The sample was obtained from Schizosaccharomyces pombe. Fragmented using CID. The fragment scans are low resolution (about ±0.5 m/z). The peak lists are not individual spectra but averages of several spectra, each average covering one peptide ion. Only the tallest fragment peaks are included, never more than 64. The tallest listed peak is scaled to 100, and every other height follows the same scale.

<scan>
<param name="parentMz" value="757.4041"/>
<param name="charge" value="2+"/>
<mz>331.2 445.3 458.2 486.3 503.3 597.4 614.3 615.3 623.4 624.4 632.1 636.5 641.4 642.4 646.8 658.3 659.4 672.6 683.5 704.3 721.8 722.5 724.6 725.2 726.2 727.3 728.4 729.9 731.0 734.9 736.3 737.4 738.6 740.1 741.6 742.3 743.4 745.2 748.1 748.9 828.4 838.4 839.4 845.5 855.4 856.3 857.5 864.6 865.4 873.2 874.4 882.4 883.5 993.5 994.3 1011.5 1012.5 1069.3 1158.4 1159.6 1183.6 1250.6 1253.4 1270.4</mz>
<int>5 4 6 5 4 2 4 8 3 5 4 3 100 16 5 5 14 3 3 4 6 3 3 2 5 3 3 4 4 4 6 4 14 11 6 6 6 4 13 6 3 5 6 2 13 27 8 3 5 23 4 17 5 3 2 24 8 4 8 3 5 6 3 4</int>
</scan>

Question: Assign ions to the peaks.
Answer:
mz,ion
331.2,y3 +SPK
445.3,y4 +N
641.4,y6 +PV
882.4,y8 +QI
1011.5,y9 +E
1158.4,y10 +F
503.3,b5
632.1,b6 +E
873.2,b8 +QI
1183.6,b11 +PVN
736.3,y7-H2O
865.4,y8-NH3
993.5,y9-H2O
486.3,b5-NH3
614.3,b6-H2O
615.3,b6-NH3
742.3,b7-H2O
855.4,b8-H2O
856.3,b8-NH3
748.1,parent-H2O^2
642.4,y6+i
883.5,y8+i
1012.5,y9+i
1159.6,y10+i

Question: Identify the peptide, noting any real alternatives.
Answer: {"LGANFEQIPVNSPK": 0.99}

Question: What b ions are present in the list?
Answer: b5, b6, b8 and b11.